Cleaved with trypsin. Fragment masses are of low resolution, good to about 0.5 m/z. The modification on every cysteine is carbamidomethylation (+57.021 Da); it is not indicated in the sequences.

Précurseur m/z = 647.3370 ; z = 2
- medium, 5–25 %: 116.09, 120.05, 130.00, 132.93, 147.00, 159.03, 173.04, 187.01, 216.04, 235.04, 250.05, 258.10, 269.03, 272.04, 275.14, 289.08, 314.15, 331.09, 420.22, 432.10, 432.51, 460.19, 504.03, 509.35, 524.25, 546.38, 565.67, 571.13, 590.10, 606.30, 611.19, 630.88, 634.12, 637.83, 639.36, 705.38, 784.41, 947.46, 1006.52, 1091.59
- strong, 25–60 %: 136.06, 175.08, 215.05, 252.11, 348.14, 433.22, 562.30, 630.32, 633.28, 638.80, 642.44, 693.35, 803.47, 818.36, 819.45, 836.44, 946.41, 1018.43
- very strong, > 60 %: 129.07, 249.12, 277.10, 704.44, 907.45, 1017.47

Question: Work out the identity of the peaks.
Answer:
- y1 +K, 147.00
- y2 +K, 275.14
- y6, 633.28
- y7 +A, 704.44
- y8 +V, 803.47
- y9 +E[+14.0157], 946.41
- y10 +A, 1017.47
- y10^2, 509.35
- b2 +YL, 277.10
- b3 +A, 348.14
- y1-H2O, 129.07
- y2-NH3, 258.10
- a2, 249.12
- y5 or a5, 562.30
- y6 13C, 634.12
- y7 13C, 705.38
- y9 13C, 947.46
- y10 13C, 1018.43

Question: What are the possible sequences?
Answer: YLAE[+14.0157]VAAGDDKK
Certainty: fairly high

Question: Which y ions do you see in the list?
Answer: y1, y2, y6, y7, y8, y9 and y10.

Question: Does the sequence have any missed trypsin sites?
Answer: 1, located after K11.